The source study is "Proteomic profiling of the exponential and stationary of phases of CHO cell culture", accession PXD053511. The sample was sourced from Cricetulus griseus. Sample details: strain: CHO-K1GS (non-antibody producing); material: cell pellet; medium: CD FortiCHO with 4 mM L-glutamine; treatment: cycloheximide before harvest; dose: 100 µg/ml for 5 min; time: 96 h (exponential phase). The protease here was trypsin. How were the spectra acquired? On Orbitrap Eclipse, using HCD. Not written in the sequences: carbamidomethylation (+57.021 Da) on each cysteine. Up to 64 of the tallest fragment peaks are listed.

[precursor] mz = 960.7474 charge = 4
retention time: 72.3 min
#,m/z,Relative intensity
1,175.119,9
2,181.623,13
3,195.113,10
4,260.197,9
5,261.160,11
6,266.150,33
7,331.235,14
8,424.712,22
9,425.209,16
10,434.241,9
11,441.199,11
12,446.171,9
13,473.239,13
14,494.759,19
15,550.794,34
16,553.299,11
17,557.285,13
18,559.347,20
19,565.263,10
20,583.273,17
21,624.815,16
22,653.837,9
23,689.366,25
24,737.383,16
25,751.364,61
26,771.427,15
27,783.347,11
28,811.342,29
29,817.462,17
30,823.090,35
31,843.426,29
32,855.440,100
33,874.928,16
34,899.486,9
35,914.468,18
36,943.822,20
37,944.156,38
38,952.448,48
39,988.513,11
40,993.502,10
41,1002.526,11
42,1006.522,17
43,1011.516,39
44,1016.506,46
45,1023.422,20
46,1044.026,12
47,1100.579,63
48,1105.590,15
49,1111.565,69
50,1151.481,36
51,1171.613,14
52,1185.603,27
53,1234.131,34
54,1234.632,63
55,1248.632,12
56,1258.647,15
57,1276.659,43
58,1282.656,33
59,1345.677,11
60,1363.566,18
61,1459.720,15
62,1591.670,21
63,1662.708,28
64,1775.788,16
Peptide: IFPPETSAPAPPAPPPSVTSAPTAVNSSAPADKPLSNMK - 90%
Modified residues: none
Elemental formula: C171H271N43O55S
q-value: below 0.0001
Precursor neutral mass: 3838.960 Da
Residues whose order the peaks leave open: I1-F2, P3-A8, P9-A10, P11-A13, P16-V18, S20-A21, P22-V25, P30-D32, P34-K39
Marked peaks: 261.160 (b2+), 266.150 (PAP internal), 434.241 (PAPPA internal), 550.794 (y10++), 583.273 (PPETSA internal), 689.366 (y6+), 817.462 (y7+), 823.090 (y25+++), 843.426 (b8+), 855.440 (y26+++), 914.468 (y18++), 943.822 (y29+++), 944.156 (y29+++ isotope), 993.502 (y20++), 1011.516 (b10+), 1044.026 (y21++), 1100.579 (y10+), 1171.613 (y11+), 1185.603 (y24++), 1234.131 (y25++), 1234.632 (y25++ isotope), 1258.647 (y12+), 1276.659 (b13+), 1282.656 (y26++), 1345.677 (y13+), 1459.720 (y14+)